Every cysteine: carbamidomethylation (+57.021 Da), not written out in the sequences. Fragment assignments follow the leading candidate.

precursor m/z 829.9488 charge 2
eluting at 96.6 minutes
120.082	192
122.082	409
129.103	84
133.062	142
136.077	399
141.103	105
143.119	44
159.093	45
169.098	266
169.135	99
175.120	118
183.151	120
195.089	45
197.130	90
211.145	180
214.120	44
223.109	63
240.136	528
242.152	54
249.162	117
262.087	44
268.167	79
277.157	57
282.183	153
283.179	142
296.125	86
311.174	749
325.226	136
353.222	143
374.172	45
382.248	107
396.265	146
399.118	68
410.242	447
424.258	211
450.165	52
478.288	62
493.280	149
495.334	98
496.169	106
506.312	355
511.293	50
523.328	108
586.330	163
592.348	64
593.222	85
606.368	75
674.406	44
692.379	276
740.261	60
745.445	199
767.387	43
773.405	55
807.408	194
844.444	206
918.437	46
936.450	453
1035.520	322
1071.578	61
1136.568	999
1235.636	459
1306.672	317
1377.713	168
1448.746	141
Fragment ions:
m/z 175.120: y1
m/z 506.312: y4
m/z 692.379: y6
m/z 807.408: y7
m/z 936.450: y8
m/z 1035.520: y9
m/z 1136.568: y10
m/z 1235.636: y11
m/z 1306.672: y12
m/z 1377.713: y13
m/z 1448.746: y14
m/z 773.405: y15^2
m/z 211.145: b2
m/z 282.183: b3
m/z 353.222: b4
m/z 424.258: b5
m/z 523.328: b6
m/z 918.437: y8-H2O
m/z 606.368: b7-H2O
m/z 183.151: a2
m/z 325.226: a4
m/z 396.265: a5
m/z 495.334: a6
m/z 141.103: int(PA-CO)
m/z 169.098: int(PA)
m/z 214.120: int(AAA)
m/z 240.136: int(PAA)
m/z 242.152: int(AAV)
m/z 311.174: int(PAAA)
m/z 410.242: int(PAAAV)
m/z 511.293: int(PAAAVT)
m/z 120.082: immonium F
Assignment: IPAAAVTVEDADFLAR
Confidence: confident, 99%
PTMs: none
Theoretical neutral mass: 1657.8675 Da
Precursor error: +9.3 ppm
Bonds covered: 12 of 15

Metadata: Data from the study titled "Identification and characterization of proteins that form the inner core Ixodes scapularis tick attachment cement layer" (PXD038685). The study's record names Ixodes scapularis and Oryctolagus cuniculus. Recorded for this sample: extract: urea protein extract, trypsin digest. The proteins had been digested by trypsin. Instrument for these spectra: Q Exactive HF.